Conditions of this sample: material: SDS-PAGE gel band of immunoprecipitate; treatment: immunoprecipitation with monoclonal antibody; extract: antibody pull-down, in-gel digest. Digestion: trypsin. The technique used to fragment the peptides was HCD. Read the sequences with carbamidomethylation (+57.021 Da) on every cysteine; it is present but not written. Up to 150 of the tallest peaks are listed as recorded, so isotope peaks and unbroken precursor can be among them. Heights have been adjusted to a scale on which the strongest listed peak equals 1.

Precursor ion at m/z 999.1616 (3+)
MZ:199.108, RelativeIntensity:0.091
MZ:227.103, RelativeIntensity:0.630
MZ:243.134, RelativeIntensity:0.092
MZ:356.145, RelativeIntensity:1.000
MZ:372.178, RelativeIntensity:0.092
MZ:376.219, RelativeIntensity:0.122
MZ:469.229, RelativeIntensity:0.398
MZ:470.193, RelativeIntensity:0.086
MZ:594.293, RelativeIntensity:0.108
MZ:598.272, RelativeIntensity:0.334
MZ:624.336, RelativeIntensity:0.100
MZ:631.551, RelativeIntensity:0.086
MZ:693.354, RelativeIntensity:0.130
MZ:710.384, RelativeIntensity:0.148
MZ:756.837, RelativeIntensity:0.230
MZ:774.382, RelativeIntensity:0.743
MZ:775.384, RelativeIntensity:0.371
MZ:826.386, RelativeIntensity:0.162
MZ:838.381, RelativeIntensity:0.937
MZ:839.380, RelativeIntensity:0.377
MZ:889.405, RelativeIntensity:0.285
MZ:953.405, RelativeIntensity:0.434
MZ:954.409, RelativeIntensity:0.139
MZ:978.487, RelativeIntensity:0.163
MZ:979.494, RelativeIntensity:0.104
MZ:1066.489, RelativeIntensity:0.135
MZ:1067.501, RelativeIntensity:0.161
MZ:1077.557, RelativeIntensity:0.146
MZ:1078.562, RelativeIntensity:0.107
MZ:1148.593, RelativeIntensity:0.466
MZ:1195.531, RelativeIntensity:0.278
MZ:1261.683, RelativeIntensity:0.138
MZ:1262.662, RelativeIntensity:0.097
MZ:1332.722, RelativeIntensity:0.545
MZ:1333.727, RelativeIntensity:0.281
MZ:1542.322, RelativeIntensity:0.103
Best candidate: GPAPELQGVEVALAPEELELDPM(ox)AM(ox)TQK (90%)
Modified residues: oxidation on M23 and oxidation on M25; Formula: C129H211N31O46S2; Monoisotopic mass: 2994.4566 Da; Precursor mass error: +2.1 ppm; Matched intensity: 91%; Cleavages seen: 12 of 27; Protein's organism: Homo sapiens; Measured neutral mass: 2994.463 Da
Identified fragments: int. PE-CO (199.108), int. PE (227.103), int. EL (243.134), int. PEE (356.145), int. EEL (372.178), y3 (376.219), int. PEEL (469.229), y5 (594.293), y10^2 (598.272), int. PELQGV (624.336), b7 (693.354), y7-CH4SO (774.382), y7-CH4SO 13C (775.384), y7 (838.381), y7 13C (839.380), y8-CH4SO (889.405), y8 (953.405), y8 13C (954.409), b10 (978.487), b10 13C (979.494), y9 (1066.489), y9 13C (1067.501), b11 (1077.557), b11 13C (1078.562), b12 (1148.593), y10 (1195.531), b13 (1261.683), b14 (1332.722), b14 13C (1333.727)